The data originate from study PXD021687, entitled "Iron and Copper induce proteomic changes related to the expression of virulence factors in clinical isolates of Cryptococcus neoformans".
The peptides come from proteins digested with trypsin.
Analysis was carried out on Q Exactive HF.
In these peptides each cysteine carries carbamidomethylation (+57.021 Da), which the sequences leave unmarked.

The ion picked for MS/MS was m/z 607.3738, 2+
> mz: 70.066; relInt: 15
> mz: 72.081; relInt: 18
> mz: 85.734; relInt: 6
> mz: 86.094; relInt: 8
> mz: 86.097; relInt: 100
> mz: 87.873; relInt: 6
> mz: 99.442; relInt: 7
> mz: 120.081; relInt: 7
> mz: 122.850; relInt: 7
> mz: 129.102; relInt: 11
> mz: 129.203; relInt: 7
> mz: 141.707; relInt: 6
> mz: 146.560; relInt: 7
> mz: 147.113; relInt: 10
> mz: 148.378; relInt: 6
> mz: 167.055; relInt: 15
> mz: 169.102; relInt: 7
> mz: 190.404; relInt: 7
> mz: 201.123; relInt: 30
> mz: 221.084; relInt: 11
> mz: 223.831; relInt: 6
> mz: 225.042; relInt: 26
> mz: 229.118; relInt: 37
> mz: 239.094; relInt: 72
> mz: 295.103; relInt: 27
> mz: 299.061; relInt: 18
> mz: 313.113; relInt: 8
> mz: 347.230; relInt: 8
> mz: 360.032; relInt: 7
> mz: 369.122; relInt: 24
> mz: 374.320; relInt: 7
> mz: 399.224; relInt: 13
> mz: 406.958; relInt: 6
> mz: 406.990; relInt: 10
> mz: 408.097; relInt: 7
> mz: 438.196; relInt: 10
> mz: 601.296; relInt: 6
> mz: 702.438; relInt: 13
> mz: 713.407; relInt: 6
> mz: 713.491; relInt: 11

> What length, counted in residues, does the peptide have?
Residues: 11.

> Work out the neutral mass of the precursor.
Taking the proton mass 1.00728 off the m/z and then multiplying by 2 gives 1212.733 Da.

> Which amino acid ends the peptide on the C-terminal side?
Lysine, written K.

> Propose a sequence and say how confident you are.
DLIGILELLSK [99%]

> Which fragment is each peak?
- 86.10: Imm-L/I
- 129.10: y1-H2O
- 147.11: y1
- 201.12: a2
- 229.12: b2
- 347.23: y3
- 399.22: b4
- 702.44: y6

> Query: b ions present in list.
b2 and b4.